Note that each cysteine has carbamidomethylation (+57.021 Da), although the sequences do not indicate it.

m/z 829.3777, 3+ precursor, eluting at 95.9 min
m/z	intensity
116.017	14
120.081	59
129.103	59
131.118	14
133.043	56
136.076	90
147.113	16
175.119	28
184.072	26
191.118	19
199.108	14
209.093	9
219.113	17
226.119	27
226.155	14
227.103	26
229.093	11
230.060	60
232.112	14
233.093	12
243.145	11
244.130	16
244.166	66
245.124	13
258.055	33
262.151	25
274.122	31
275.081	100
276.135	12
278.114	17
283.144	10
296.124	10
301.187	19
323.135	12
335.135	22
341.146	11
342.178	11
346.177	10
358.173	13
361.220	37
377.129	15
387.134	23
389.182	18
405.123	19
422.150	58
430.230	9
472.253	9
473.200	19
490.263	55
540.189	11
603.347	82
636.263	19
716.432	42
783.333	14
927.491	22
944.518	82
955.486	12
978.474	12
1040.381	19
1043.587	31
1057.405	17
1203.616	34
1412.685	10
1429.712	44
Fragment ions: y1 +R (175.119), y2 +S (262.151), y3 +V (361.220), y4 +E (490.263), y5 +L (603.347), y6 +L (716.432), y8 +NN (944.518), y9 +V (1043.587), y10 +C (1203.616), y12 +PE (1429.712), b2 +CN (275.081), b3 +F (422.150), b8 (1057.405), y2-17 (245.124), y4-18 (472.253), y8-17 (927.491), y12-17 (1412.685), b2-17 (258.055), b3-17 (405.123), b8-17 (1040.381), a1 (133.043), internal-PE-28 (199.108), internal-PE-18 (209.093), internal-PE (227.103), internal-NN (229.093), internal-NK (243.145), internal-KD (244.130), internal-NNL (342.178), internal-DNK (358.173), internal-PEC (387.134), internal-DNKD (473.200), imm F (120.081), imm Y (136.076)
ID: CNFYDNKDPECVNNLLEVSR
Confidence: firm
Monoisotopic mass: 2485.1002 Da; Cleavages seen: 12 of 19; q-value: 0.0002; Protein match: Lysosomal protective protein (Ctsa, P16675); Location: 241-260; Protein's organism: Mus musculus

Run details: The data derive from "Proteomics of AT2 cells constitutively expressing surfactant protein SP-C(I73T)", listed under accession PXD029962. Organism(s): Mus musculus. Experimental condition: strain: C57BL/6J; material: isolated lung alveolar type 2 cells; genotype: Sftpc I73T knock-in (I73T/CreERT). Enzymatic digestion was performed using trypsin. Recorded with HCD fragmentation (instrument: Q Exactive HF).